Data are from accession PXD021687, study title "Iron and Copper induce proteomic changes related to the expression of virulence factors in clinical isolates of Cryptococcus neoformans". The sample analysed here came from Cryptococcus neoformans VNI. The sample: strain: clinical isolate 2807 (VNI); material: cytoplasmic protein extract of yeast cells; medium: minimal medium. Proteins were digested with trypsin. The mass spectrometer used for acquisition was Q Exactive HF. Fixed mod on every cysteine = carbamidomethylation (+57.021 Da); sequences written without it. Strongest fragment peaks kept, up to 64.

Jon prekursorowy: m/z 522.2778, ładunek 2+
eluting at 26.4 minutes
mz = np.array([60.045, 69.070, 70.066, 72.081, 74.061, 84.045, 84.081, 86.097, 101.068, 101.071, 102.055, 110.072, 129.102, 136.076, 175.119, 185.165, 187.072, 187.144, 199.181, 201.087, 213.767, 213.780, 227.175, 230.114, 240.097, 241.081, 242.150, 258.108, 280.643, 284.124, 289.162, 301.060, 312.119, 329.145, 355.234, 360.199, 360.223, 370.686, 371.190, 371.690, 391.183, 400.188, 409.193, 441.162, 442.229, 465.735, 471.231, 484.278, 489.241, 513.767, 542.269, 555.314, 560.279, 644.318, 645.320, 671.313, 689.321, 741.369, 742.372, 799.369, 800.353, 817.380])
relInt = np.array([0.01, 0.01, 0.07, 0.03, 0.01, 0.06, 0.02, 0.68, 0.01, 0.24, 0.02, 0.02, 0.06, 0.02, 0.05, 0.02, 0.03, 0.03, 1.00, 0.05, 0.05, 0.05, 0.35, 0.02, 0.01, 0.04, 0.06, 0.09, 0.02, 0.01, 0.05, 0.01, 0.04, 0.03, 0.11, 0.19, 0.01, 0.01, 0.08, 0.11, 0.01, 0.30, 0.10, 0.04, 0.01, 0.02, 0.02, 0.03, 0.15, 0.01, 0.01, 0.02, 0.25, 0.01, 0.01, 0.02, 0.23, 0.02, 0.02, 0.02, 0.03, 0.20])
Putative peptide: LIQEAEANR
Match probability: 0.99
Lower-ranked matches: none in contention
Precursor mass error: +0.3 ppm | Share of listed intensity explained: 85% | Cleavages seen: 8 of 8 | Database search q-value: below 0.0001 | From protein: DNA-directed RNA polymerase subunit (CNAG_02166, J9VSQ4) | Species: Cryptococcus neoformans | Measured neutral mass: 1042.541 Da | Stretches of unproven order: none
Interpreted peaks: {"immonium E-18": 84.05, "immonium L/I": 86.10, "immonium Q": 101.07, "immonium E": 102.06, "y(1)": 175.12, "a(2)": 199.18, "internal EA": 201.09, "b(2)": 227.18, "internal QE-28": 230.11, "internal QE-18": 240.10, "internal IQ": 242.15, "internal QE": 258.11, "y(5)^2": 280.64, "y(2)": 289.16, "internal QEA": 329.15, "b(3)": 355.23, "y(3)": 360.20, "internal IQE": 371.19, "y(7)-18^2": 400.19, "y(7)^2": 409.19, "internal IQEA": 442.23, "y(8)^2": 465.74, "y(4)-18": 471.23, "b(4)": 484.28, "y(4)": 489.24, "prec-17^2": 513.77, "y(5)-18": 542.27, "b(5)": 555.31, "y(5)": 560.28, "y(6)-18": 671.31, "y(6)": 689.32, "y(7)-18": 799.37, "y(7)-17": 800.35, "y(7)": 817.38}